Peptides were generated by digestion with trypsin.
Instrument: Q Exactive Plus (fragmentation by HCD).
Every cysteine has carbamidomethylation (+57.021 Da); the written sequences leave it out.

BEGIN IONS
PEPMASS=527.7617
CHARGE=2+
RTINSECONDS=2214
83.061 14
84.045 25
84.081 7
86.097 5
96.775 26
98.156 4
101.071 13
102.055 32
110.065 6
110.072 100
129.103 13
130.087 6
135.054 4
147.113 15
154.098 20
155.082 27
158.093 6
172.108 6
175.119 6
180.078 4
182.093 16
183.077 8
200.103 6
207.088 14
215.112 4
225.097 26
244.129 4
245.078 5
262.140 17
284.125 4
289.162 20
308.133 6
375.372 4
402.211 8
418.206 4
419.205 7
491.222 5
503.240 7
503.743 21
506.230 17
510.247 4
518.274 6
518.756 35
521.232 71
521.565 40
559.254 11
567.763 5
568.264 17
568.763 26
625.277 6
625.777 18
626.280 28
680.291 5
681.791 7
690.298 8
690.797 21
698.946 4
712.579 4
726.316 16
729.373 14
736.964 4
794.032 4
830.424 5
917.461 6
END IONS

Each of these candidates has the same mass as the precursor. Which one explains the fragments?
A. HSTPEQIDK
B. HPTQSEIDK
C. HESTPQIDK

Option A. Per candidate, the matched b and y ions number 7 for A, 4 for B and 4 for C.

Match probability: 99%
Fragment assignments:
m/z 84.045: immonium E-H2O
m/z 84.081: immonium K-NH3
m/z 86.097: immonium L/I
m/z 101.071: immonium Q
m/z 102.055: immonium E
m/z 110.072: immonium H
m/z 129.103: y_1-H2O
m/z 130.087: y_1-NH3
m/z 147.113: y_1
m/z 207.088: b_2-H2O
m/z 225.097: b_2
m/z 244.129: y_2-H2O
m/z 262.140: y_2
m/z 308.133: b_3-H2O
m/z 518.756: p-H2O 2+
m/z 680.291: b_6
m/z 729.373: y_6
m/z 830.424: y_7
m/z 917.461: y_8